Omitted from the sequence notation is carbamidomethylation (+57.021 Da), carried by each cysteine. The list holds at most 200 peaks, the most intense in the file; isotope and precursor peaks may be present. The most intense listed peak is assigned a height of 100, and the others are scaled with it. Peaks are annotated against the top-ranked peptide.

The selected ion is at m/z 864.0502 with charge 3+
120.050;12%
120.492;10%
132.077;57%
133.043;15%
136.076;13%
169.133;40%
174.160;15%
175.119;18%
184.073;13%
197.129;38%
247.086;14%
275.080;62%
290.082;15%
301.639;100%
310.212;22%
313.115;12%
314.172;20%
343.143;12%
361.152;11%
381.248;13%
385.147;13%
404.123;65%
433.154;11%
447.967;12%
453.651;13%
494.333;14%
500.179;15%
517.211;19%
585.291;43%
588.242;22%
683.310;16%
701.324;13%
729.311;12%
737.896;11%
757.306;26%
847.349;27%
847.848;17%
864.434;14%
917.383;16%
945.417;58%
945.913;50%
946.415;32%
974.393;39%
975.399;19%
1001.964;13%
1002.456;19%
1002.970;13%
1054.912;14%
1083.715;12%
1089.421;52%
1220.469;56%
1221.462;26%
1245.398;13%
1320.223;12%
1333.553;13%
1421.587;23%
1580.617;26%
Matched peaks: 133.04 imm C(cam) | 169.13 internal PV-CO | 175.12 y(1) | 197.13 internal PV | 247.09 a(2) | 275.08 b(2) | 290.08 internal CE | 310.21 internal LPV | 314.17 internal ELA | 343.14 internal ICS-H2O | 361.15 internal ICS | 381.25 internal ALPV | 404.12 b(3) | 500.18 b(4)-NH3 | 517.21 b(4) | 585.29 y(4) | 588.24 b(5) | 683.31 b(6)-H2O | 701.32 b(6) | 847.35 y(14)^2 | 847.85 y(14)^2 M+1 | 917.38 y(7) | 945.42 y(16)^2 | 945.91 y(16)^2 M+1 | 946.42 y(16)^2 M+2 | 974.39 y(8) | 975.40 y(8) M+1 | 1001.96 y(17)^2 | 1002.46 y(17)^2 M+1 | 1089.42 y(9) | 1220.47 y(10) | 1221.46 y(10) M+1 | 1333.55 y(11) | 1580.62 y(13)
Possible peptides:
#1 NCELALPVICSIMN(deam)GGCDHLCR, firm, 99%
Mods: deamidation on N14; Monoisotopic mass: 2589.1266 Da; Error: +0.8 ppm; Explained intensity: 68%; Cleavages seen: 14 of 21; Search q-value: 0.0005

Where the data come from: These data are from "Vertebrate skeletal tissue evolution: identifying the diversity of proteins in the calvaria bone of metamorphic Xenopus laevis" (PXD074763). Species: Xenopus laevis. Stage NF60 calvaria cleaned with collagenase/trypsin and dried, chondroitinase-treated, then extracted sequentially with 4 M guanidine (E1) and 0.5 M EDTA (E2). SP3 cleanup and trypsin digestion, reversed-phase nanoLC on UltiMate 3000 with Q Exactive HF-X, HCD. Sample details: material: calvaria bone (frontoparietal); time: stage NF60 (metamorphic tadpole). Proteins were subjected to digestion with trypsin. These are HCD spectra acquired on Q Exactive HF-X.